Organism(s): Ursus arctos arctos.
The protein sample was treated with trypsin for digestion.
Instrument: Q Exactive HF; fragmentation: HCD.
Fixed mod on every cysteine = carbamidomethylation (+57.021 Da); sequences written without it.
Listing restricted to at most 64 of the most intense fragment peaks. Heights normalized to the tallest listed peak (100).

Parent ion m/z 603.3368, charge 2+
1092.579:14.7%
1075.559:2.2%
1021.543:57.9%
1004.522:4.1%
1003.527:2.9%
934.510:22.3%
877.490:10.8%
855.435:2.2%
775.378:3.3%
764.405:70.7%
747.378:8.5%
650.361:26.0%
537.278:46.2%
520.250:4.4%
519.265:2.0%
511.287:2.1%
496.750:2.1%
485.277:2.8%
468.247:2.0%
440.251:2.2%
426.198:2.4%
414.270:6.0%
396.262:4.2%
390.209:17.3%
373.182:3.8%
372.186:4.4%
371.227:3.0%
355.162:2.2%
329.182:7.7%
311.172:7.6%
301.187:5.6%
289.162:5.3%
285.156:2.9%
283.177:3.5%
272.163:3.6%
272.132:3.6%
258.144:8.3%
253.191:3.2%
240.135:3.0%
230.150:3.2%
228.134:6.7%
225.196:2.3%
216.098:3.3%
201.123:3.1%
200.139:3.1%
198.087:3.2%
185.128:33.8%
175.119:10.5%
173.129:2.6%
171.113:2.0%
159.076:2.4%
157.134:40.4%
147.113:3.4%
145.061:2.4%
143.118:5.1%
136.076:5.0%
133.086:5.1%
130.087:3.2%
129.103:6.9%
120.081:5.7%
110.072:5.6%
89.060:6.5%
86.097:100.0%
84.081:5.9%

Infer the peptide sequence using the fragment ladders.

From precursor m/z 603.3368 and charge 2+, the neutral mass comes to 1204.659 Da.

y series (read from the C-terminus; start 19.018, water plus a proton):
y1 175.119: +156.101 = R
y2 289.162: +114.043 = N
y3 390.209: +101.047 = T
y4 537.278: +147.069 = F
y5 650.361: +113.083 = L/I
y6 764.405: +114.044 = N
y7 877.490: +113.085 = L/I
y8 934.510: +57.020 = G
y9 1021.543: +87.033 = S
y10 1092.579: +71.036 = A
From the last y ion to the intact peptide (MH+): 113.09 = L/I

The b ions, taken from the N-terminus, build up from a proton (1.007):
b2 185.128: +184.121 = possibly A + L/I (order not shown)
b3 272.163: +87.035 = S
b4 329.182: +57.019 = G

LASGINLFTNR matches; calculated mass 1204.656 Da. Caveat: nothing in these steps tells L from I.

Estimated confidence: 0.99
Peak assignments:
| m/z | ion |
|---|---|
| 86.10 | immonium L/I |
| 764.41 | y6 |
| 1021.54 | y9 |
| 537.28 | y4 |
| 157.13 | a2 |
| 185.13 | b2 |
| 650.36 | y5 |
| 934.51 | y8 |
| 390.21 | y3 |
| 1092.58 | y10 |
| 877.49 | y7 |
| 175.12 | y1 |
| 747.38 | y6-NH3 |
| 258.14 | internal SGI |
| 329.18 | b4 |
| 311.17 | b4-H2O |
| 228.13 | internal IN |
| 120.08 | immonium F |
| 301.19 | a4 |
| 289.16 | y2 |
| 143.12 | internal GI-CO |
| 372.19 | internal SGIN |
| 520.25 | y4-NH3 |
| 1004.52 | y9-NH3 |
| 373.18 | y3-NH3 |
| 272.16 | b3 |
| 272.13 | y2-NH3 |
| 216.10 | internal TN |
| 198.09 | internal TN-H2O |
| 200.14 | internal IN-CO |
| 240.14 | internal SGI-H2O |
| 285.16 | internal GIN |
| 1003.53 | y9-H2O |
| 145.06 | internal SG |
| 159.08 | internal AS |
| 1075.56 | y10-NH3 |
| 519.27 | y4-H2O |
| 171.11 | internal GI |